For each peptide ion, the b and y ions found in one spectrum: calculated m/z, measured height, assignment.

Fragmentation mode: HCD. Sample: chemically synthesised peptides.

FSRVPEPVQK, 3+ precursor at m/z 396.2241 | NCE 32
147.11 270 y1
196.11 50 b3^2
235.11 50 b2
236.15 480 y4^2
245.64 170 b4^2
275.17 549 y2
294.17 490 b5^2
349.20 50 y6^2
358.69 60 b6^2
374.24 310 y3
391.21 769 b3
407.22 40 b7^2
471.29 999 y4
476.78 50 y8^2
490.28 919 b4
520.30 330 y9^2
587.33 20 b5
600.34 20 y5
697.39 50 y6
716.37 250 b6
912.49 10 b8

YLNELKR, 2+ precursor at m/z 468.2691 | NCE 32
175.12 140 y1
277.15 90 b2
303.21 40 y2
330.20 100 y5^2
386.74 140 y6^2
391.20 20 b3
416.30 120 y3
520.24 10 b4
545.34 140 y4
659.38 999 y5
772.47 260 y6

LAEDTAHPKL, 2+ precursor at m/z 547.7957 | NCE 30
132.10 50 y1
185.13 709 b2
260.20 100 y2
314.17 70 b3
357.25 460 y3
429.20 40 b4
455.74 210 y8^2
482.25 70 b9^2
491.25 370 y9^2
494.31 100 y4
565.35 70 y5
666.39 170 y6
738.34 180 b7
781.42 360 y7
910.46 999 y8
981.50 509 y9

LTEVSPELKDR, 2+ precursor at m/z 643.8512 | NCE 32
175.12 200 y1
215.14 250 b2
290.15 40 y2
344.18 250 b3
379.21 160 y6^2
418.24 60 y3
422.73 210 y7^2
443.25 70 b4
472.26 90 y8^2
530.28 50 b5
531.32 120 y4
536.79 170 y9^2
587.31 250 y10^2
660.37 60 y5
757.42 909 y6
844.45 999 y7
943.52 430 y8
1072.56 400 y9
1112.58 10 b10
1173.61 90 y10